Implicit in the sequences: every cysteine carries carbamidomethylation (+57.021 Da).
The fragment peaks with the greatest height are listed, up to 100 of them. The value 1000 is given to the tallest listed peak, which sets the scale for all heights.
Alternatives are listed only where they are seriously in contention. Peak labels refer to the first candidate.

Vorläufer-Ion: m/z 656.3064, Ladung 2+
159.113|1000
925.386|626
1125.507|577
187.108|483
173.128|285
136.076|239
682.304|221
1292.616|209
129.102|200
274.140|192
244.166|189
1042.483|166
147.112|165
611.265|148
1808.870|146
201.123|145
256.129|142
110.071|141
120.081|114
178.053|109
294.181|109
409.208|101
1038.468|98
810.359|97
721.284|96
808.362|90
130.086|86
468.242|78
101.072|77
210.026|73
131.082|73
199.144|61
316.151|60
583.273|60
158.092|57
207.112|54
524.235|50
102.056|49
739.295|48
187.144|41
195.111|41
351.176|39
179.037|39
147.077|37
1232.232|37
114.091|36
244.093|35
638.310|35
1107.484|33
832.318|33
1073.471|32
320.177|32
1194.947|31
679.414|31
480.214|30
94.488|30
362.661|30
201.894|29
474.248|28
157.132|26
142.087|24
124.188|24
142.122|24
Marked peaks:
- 147.112: y1
- 294.181: y2
- 409.208: y3
- 524.235: y4
- 611.265: y5
- 682.304: y6
- 810.359: y7
- 925.386: y8
- 1038.468: y9
- 1125.507: y10
- 187.108: b2
- 274.140: b3
- 129.102: y1-H2O
- 130.086: y1-NH3
- 256.129: b3-H2O
- 159.113: a2
- 173.128: int SL-CO
- 201.123: int SL
- 244.093: int DQ
- 316.151: int SLD
- 101.072: immonium Q
- 120.081: immonium F
ID: SVSLDQASDDFK
Est. probability: 0.99
Elemental formula: C55H86N14O23
Precursor mass error: -0.6 ppm
Explained intensity: 65%
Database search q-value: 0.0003
From protein: Ca-activated chloride channel family protein (SAMN05444388_102617, A0A1M5JNH1)
Organism: Flavobacterium johnsoniae
Order not fixed by the main ion series: S1-V2

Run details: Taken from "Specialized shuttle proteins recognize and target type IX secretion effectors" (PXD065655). Biological source: Flavobacterium johnsoniae. Recorded for this sample: strain: CJ1827 (streptomycin-resistant derivative of ATCC 17061); material: cell lysate; medium: Casitone Yeast Extract (CYE); extract: anti-GFP co-immunoprecipitation after DSSO cross-linking. The enzyme used for digestion was trypsin. Measured on Q Exactive Plus. Multiply charged fragments may be listed at their singly charged m/z, since the data were charge-deconvoluted.